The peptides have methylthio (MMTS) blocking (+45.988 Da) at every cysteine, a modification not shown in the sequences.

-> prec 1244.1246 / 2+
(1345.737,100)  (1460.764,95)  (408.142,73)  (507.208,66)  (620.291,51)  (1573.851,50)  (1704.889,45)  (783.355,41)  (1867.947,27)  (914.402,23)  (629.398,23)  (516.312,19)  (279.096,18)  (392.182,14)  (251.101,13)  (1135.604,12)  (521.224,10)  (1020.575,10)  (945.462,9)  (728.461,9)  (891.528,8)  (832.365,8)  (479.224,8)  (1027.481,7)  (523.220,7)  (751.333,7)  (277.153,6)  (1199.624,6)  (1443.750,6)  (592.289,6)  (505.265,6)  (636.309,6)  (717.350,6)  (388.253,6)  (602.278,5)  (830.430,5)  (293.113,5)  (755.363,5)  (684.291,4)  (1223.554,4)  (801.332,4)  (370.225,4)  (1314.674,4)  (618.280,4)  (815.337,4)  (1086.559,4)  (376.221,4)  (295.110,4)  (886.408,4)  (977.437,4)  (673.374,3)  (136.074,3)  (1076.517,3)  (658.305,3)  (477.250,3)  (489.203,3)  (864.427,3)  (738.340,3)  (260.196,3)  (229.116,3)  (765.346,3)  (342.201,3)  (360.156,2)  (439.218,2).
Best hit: DYEVIYMIDPIDEYVIQQLK (50%); or DYEVLYMIDPIDEYVIQQLK (50%)
Mass alone cannot separate the I and L versions.
Peak annotations for the leading candidate:
(1345.737,100)(y11)  (1460.764,95)(y12)  (408.142,73)(b3)  (507.208,66)(b4)  (620.291,51)(b5)  (1573.851,50)(y13)  (1704.889,45)(y14)  (783.355,41)(b6)  (1867.947,27)(y15)  (914.402,23)(b7)  (629.398,23)(y5)  (516.312,19)(y4)  (279.096,18)(b2)  (392.182,14)(int YEV)  (251.101,13)(a2)  (1135.604,12)(y9)  (521.224,10)(int IDEY)  (1020.575,10)(y8)  (945.462,9)(?)  (728.461,9)(y6)  (891.528,8)(y7)  (832.365,8)(?)  (479.224,8)(?)  (1027.481,7)(b8)  (523.220,7)(int YMID)  (751.333,7)(?)  (277.153,6)(int IY)  (1199.624,6)(?)  (1443.750,6)(y12-NH3)  (592.289,6)(?)  (505.265,6)(int YEVI)  (636.309,6)(?)  (717.350,6)(?)  (388.253,6)(y3)  (602.278,5)(b5-H2O)  (830.430,5)(?)  (293.113,5)(int YE)  (755.363,5)(a6)  (684.291,4)(?)  (1223.554,4)(?)  (801.332,4)(?)  (370.225,4)(?)  (1314.674,4)(?)  (618.280,4)(int PIDEY)  (815.337,4)(?)  (1086.559,4)(?)  (376.221,4)(int VIY)  (295.110,4)(int YM)  (886.408,4)(?)  (977.437,4)(?)  (673.374,3)(y11^2)  (136.074,3)(imm. Y)  (1076.517,3)(?)  (658.305,3)(?)  (477.250,3)(?)  (489.203,3)(b4-H2O)  (864.427,3)(?)  (738.340,3)(?)  (260.196,3)(y2)  (229.116,3)(int EV)  (765.346,3)(b6-H2O)  (342.201,3)(int EVI)  (360.156,2)(int MID)  (439.218,2)(?).

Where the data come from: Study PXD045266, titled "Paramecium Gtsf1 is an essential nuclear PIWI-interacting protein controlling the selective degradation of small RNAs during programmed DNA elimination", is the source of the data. Sample organism: Paramecium triaurelia. Conditions of this sample: strain: 51; material: whole cells; time: about 1.5 h before onset of autogamy; extract: anti-FLAG immunoprecipitation. Digestion: trypsin. These spectra were measured on LTQ Orbitrap Elite.